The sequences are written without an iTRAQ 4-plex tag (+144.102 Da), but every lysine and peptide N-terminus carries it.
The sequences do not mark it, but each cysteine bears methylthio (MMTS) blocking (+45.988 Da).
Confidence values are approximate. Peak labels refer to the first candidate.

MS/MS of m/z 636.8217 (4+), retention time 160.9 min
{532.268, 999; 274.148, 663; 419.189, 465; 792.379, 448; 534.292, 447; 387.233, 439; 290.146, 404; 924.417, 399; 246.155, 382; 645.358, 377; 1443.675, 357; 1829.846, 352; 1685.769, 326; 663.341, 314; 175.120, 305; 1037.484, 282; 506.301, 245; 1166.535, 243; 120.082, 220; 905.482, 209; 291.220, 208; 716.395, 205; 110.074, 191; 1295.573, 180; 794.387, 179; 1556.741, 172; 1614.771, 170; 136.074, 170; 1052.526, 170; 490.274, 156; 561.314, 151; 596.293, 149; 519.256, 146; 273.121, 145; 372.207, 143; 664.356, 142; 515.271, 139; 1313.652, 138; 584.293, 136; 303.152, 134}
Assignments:
- 175.120: y1 +R
- 290.146: y2 +D
- 419.189: y3 +E
- 532.268: y4 +I
- 645.358: y5 +I
- 716.395: y6 +A
- 274.148: b1 +E
- 387.233: b2 +I
- 534.292: b3 +F
- 663.341: b4 +E
- 792.379: b5 +E
- 905.482: b6 +I
- 1052.526: b7 +F
- 1614.771: b12
- 273.121: y2-17
- 246.155: a1
- 506.301: a3
- 120.082: imm. F
- 136.074: imm. Y
Candidate: EIFEEIFYRGGEVDAIIEDR
Probability correct: 99%
Mods: only the fixed ones | Calculated mass: 2543.2666 Da | Precursor error: -3.5 ppm | Explained intensity: 61% | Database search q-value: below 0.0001 | From protein: Aspartyl/glutamyl-tRNA(Asn/Gln) amidotransferase subunit B (gatB, A0A2W1KDT3) | Species: Acidithiobacillus ferrooxidans | Order not fixed by the main ion series: Y8-E12, V13-D14

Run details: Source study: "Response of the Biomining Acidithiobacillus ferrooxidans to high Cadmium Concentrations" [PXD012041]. Sample origin: Acidithiobacillus ferrooxidans ATCC 53993. Sample details: strain: ATCC 53993; material: cells; itraq mix: control (114), adapted to 100 mM CdSO4 (115), 60 min shock in 75 mM CdSO4 (116). Cleaved with trypsin. Mass spectrometer: TripleTOF 5600.